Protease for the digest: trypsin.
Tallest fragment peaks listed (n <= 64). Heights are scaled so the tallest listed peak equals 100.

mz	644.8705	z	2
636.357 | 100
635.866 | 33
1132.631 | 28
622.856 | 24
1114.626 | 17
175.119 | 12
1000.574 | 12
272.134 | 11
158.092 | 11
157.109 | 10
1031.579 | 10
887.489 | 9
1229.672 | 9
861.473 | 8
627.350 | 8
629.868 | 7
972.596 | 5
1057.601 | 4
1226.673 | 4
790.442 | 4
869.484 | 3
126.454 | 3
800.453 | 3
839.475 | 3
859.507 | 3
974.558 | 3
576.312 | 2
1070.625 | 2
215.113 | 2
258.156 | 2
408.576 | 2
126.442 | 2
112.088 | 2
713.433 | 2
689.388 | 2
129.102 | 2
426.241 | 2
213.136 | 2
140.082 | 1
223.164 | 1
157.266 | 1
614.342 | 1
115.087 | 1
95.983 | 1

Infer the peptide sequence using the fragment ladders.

The neutral mass is 1287.726 Da for the 2+ precursor at m/z 644.8705.

y series read C-terminus first; origin at water plus a proton (19.018):
y1 175.119: +156.101 = R
y 576.312: +401.193 = an unassigned stretch
y 689.388: +113.076 = L/I
y 790.442: +101.054 = T
y 861.473: +71.031 = A
y 974.558: +113.085 = L/I
y 1031.579: +57.021 = G
y 1132.631: +101.052 = T
Spacing between the final y ion and MH+: 156.10 = R

The b-ion series, read from the N-terminus, with a start of 1.007 (one proton):
b2 258.156: +257.149 = a gap that may be E + K, or R + T (this step gives no order)
b 713.433: +455.277 = an unassigned stretch
b 800.453: +87.020 = S
b 887.489: +87.036 = S
b 1000.574: +113.085 = L/I
b 1057.601: +57.027 = G
b 1114.626: +57.025 = G
Taking water and the last b ion from MH+ leaves 156.10 = R

Peptide matched to the spectrum: RTGLATLSSIGGR, computed mass 1287.726 Da. The steps do not tell L from I, so the letters chosen there are not shown by the ladders.

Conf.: 99%
Peak assignments: 112.088: imm(R-NH3) | 157.109: y1-H2O | 158.092: y1-NH3 | 175.119: y1 | 215.113: y2-NH3 | 258.156: b2 | 272.134: y3-NH3 | 576.312: y6 | 635.866: parent-H2O 2+ | 636.357: parent-NH3 2+ | 689.388: y7 | 713.433: b7 | 790.442: y8 | 800.453: b8 | 861.473: y9 | 869.484: b9-H2O | 887.489: b9 | 974.558: y10 | 1000.574: b10 | 1031.579: y11 | 1057.601: b11 | 1114.626: b12 | 1132.631: y12